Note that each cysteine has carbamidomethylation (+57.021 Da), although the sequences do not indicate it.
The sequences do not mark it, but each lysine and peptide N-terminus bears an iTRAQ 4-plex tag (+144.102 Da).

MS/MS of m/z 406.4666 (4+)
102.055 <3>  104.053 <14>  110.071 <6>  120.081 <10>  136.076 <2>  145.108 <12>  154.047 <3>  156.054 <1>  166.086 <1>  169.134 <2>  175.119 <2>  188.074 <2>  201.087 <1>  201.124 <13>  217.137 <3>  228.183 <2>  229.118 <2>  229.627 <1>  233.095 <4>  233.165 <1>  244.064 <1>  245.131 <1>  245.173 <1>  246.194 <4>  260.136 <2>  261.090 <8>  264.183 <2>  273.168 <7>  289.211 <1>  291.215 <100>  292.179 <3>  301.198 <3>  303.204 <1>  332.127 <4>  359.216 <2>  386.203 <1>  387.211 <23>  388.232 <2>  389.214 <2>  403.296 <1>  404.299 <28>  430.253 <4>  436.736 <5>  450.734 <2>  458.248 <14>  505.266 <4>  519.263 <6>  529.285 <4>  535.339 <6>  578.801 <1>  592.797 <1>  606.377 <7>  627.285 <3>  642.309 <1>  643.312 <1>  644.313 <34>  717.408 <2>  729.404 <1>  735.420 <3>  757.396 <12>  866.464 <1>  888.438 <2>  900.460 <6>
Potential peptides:
1) QNAADIMEAMLK | 0.99
Molecular formula: C63[13C]6H119N17[15N]2O21S2
Calculated mass: 1621.8411 Da
Precursor mass error: -2.4 ppm
Precursor neutral mass: 1621.837 Da
Residues the ladder does not order: none
Peak identities: 102.055 = immonium E; 104.053 = immonium M; 145.108 = cleaved tag; 201.087 = internal EA; 201.124 = internal DI-CO; 217.137 = internal IM-CO; 229.118 = internal DI; 233.095 = internal ME-CO; 245.131 = internal IM; 245.173 = a(1); 261.090 = internal ME; 273.168 = b(1); 291.215 = y(1); 332.127 = internal MEA; 359.216 = a(2); 387.211 = b(2); 404.299 = y(2); 430.253 = a(3); 458.248 = b(3); 529.285 = b(4); 535.339 = y(3); 606.377 = y(4); 627.285 = b(5)-NH3; 644.313 = b(5); 717.408 = y(5)-H2O; 729.404 = a(6); 735.420 = y(5); 757.396 = b(6); 866.464 = y(6); 888.438 = b(7)

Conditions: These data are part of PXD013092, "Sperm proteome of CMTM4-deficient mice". The sample analysed here came from Mus musculus. Sample conditions: material: sperm; itraq mix: Cmtm4 knockout and wild type. Protein digestion was performed with trypsin. The peptides were measured on Q Exactive.